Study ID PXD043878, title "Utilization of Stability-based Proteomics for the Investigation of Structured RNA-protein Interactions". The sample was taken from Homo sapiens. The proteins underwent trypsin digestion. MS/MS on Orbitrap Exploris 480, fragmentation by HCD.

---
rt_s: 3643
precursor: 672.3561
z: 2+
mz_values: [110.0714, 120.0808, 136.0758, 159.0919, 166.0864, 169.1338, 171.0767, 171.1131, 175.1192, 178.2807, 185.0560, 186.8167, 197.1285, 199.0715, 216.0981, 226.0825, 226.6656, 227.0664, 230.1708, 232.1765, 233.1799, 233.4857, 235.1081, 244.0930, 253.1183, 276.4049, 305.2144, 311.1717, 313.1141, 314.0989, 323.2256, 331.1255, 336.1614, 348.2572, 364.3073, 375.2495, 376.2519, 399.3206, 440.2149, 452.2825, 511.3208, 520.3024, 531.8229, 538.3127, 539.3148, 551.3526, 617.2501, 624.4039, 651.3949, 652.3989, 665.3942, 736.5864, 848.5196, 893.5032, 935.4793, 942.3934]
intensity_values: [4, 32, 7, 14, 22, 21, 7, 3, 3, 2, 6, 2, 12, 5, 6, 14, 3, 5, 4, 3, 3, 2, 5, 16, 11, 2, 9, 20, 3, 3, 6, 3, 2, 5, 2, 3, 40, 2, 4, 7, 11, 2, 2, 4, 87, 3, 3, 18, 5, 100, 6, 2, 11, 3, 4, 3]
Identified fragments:
m/z 166.0864: y1 +F
m/z 253.1183: y2 +S
m/z 376.2519: b1 +(+304.21)-A
m/z 539.3148: b2 +Y
m/z 652.3989: b3 +L
m/z 848.5196: b5 +PV
m/z 235.1081: y2-H2O
m/z 348.2572: a1
m/z 511.3208: a2
m/z 624.4039: a3
m/z 169.1338: internal PV-CO
m/z 197.1285: internal PV
m/z 216.0981: internal NE-CO
m/z 226.0825: internal NE-H2O
m/z 244.0930: internal NE
m/z 311.1717: internal PVN
m/z 313.1141: internal NES-H2O
m/z 331.1255: internal NES
m/z 440.2149: internal PVNE
m/z 120.0808: imm(F)
m/z 136.0758: imm(Y)
m/z 305.2144: tag ion
Putative peptide: (+304.21)-AYLPVNESF
Chance of being right: 0.98
Could also be: none
Error: -8.7 ppm
Share of listed intensity explained: 78%
Cleavages seen: 6 of 8
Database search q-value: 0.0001
Protein: Elongation factor 2 (EEF2, P13639)
Location: 786-794
Protein's organism: Homo sapiens
Neutral mass: 1342.698 Da
Order not fixed by the main ion series: P4-V5, N6-E7